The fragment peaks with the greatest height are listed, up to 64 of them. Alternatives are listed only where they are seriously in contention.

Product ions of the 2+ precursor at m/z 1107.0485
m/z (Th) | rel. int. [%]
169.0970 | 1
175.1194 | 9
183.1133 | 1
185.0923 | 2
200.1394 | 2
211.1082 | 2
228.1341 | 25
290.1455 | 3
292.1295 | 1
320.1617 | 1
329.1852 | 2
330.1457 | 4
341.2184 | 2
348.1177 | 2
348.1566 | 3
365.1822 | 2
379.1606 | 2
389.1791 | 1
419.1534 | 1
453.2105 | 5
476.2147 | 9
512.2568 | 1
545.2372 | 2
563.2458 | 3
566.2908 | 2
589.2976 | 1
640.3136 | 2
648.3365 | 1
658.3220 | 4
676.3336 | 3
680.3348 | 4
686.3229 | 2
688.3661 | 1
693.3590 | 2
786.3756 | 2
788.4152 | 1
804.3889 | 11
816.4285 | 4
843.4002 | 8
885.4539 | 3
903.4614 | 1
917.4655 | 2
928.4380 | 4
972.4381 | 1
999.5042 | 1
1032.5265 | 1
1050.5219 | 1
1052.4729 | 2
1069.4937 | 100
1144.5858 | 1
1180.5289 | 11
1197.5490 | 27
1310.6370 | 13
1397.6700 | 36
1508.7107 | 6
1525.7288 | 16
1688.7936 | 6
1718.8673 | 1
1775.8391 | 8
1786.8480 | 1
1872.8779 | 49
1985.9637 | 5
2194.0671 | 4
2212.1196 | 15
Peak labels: y1 = 175.1194, internal PS = 185.0923, a2 = 200.1394, b2-NH3 = 211.1082, b2 = 228.1341, y2 = 290.1455, internal YQ = 292.1295, internal PSY-H2O = 330.1457, b3 = 341.2184, internal PSY = 348.1566, internal SYQ = 379.1606, y3 = 453.2105, internal PSYQ = 476.2147, internal PSYQS = 563.2458, y4 = 566.2908, internal PSYQSL = 676.3336, y5 = 680.3348, b6 = 688.3661, b7 = 816.4285, y6 = 843.4002, b8-H2O = 885.4539, b8 = 903.4614, y15-NH3^2 = 928.4380, y7 = 972.4381, b9-NH3 = 999.5042, y8-NH3 = 1052.4729, y8 = 1069.4937, y9-NH3 = 1180.5289, y9 = 1197.5490, y10 = 1310.6370, y11 = 1397.6700, y12-NH3 = 1508.7107, y12 = 1525.7288, y13 = 1688.7936, y14 = 1775.8391, y15 = 1872.8779, y16 = 1985.9637
Candidates, best first:
#1 LNLPSYQSLQPEYNLYDR	99%
Mods: none | Molecular formula: C100H149N25O32 | Calculated mass: 2212.0800 Da | Error: +1.1 ppm | Bond coverage: 16 of 17 | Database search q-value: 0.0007 | Residues the ladder does not order: L1-N2

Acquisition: This sample is of Pseudomonas aeruginosa BWHPSA046 origin. The sample: strain: PAO1; material: total cell lysate; extract: streptavidin enrichment of desthiobiotin-clicked proteins. Peptides were produced with trypsin as the protease. Which instrument? Q Exactive Plus. Charge deconvolution was applied to those fragments whose charge was readable.